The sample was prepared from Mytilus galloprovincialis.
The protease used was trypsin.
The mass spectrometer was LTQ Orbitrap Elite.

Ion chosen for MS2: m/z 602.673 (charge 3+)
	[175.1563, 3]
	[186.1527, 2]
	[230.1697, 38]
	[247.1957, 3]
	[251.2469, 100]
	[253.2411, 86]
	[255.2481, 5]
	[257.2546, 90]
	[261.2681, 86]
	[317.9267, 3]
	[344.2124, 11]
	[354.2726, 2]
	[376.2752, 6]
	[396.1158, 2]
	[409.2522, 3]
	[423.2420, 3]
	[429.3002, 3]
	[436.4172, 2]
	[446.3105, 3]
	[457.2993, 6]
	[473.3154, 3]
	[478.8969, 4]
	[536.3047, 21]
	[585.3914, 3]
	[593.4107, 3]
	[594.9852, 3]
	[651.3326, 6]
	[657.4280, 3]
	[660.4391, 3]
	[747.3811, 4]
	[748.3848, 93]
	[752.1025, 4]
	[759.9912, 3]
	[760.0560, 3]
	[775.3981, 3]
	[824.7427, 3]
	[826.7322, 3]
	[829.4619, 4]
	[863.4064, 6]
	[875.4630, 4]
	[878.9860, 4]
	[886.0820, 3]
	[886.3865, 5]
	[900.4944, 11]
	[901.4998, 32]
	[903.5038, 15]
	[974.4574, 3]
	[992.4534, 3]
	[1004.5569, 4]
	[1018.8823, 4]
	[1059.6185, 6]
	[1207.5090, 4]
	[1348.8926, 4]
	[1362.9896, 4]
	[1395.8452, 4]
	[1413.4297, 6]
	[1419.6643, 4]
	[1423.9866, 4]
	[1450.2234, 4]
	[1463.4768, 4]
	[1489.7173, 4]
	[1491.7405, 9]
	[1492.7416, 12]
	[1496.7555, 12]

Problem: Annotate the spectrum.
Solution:
mz,ion
230.1697,intact tag
344.2124,b1
376.2752,y1
429.3002,a2
457.2993,b2
536.3047,y2
651.3326,y3
748.3848,y4
863.4064,y5
903.5038,prec(2+)
992.4534,y6

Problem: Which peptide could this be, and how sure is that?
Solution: [+229.1629]-NLK[+229.1629]EDPDC[+57.0215]K[+229.1629] 0.99

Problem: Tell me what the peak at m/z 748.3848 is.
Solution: m/z 748.3848: y4, the last 4 residues (PDCK), charge 1+.

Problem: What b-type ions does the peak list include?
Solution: b1 and b2.

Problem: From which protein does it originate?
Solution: Plastin-3 (MGAL_10B016256, A0A8B6C763), residues 133 to 141.